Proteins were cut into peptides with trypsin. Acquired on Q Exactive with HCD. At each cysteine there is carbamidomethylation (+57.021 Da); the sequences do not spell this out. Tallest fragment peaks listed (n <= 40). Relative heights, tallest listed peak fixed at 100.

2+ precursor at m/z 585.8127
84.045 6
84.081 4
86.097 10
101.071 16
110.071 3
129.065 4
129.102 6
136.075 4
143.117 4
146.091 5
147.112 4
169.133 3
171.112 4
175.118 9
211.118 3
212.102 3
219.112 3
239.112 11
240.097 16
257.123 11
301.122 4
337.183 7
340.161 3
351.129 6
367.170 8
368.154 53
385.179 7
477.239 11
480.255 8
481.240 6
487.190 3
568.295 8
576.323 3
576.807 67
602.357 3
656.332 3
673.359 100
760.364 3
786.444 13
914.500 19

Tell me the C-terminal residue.
Residue: arginine (R).

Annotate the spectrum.
175.118 y1+ | 477.239 y4+ | 673.359 y6+ | 337.183 y6++ | 786.444 y7+ | 914.500 y8+ | 257.123 b2+ | 385.179 b3+ | 656.332 y6-NH3+ | 239.112 b2-H2O+ | 240.097 b2-NH3+ | 367.170 b3-H2O+ | 368.154 b3-NH3+ | 480.255 b4-H2O+ | 481.240 b4-NH3+ | 101.071 a1+ | 576.807 parent-H2O++ | 84.045 imm Q-NH3 | 86.097 imm L/I

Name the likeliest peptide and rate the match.
QQQLPVSTNR
Posterior probability: 99%

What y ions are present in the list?
y1, y4, y6, y7 and y8.

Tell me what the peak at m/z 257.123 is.
mz=257.123; ion=b2+; description=the first 2 residues (QQ), charge 1+